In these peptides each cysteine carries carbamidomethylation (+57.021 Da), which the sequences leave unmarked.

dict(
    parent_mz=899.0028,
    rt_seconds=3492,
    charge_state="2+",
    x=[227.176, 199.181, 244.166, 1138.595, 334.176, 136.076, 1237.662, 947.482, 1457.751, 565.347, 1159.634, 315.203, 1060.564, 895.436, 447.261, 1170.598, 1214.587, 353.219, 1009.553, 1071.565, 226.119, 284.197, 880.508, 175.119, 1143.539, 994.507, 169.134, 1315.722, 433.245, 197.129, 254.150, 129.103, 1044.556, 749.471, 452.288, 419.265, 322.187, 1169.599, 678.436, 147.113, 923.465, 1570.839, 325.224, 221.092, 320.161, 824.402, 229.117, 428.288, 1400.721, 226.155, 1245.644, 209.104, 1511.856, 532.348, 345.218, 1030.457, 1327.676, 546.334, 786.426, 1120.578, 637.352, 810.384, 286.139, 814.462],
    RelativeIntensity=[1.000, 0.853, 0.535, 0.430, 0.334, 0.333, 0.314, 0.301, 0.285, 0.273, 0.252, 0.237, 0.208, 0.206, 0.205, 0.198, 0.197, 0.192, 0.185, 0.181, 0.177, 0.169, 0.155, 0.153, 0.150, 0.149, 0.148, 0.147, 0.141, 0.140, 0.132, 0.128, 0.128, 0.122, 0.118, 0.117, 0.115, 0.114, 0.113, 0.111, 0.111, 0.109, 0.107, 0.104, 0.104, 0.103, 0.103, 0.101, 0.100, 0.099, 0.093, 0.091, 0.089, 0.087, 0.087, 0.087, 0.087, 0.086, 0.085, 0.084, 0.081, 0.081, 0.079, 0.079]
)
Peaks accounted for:
147.113	y1 +K
244.166	y2 +P
315.203	y3 +A
428.288	y4 +L
565.347	y5 +H
678.436	y6 +L
749.471	y7 +A
880.508	y8 +M
1009.553	y9 +E
1138.595	y10 +E
1237.662	y11 +V
1400.721	y12 +Y
1457.751	y13 +G
1570.839	y14 +I
227.176	b2 +IL
129.103	y1-H2O
226.155	y2-H2O
1120.578	y10-H2O
199.181	a2
221.092	int GY
229.117	int VE
284.197	int LIG
320.161	int GYV
322.187	int ALH
334.176	int IGY
433.245	int IGYV
447.261	int LIGY
136.076	imm(Y)
Best hit: ILIGYVEEMALHLAPK
Probability: 99%
Formula: C84H137N19O22S; Precursor mass error: +0.2 ppm; Backbone bonds with an ion: 14 of 15; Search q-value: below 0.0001; Organism: Frankia alni; Measured neutral mass: 1795.991 Da; Residues the ladder does not order: none

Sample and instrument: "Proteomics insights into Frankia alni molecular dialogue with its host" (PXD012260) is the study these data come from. Species sampled: Frankia alni ACN14a. The sample: strain: ACN14a. Digestion: trypsin. Acquisition was done on Q Exactive.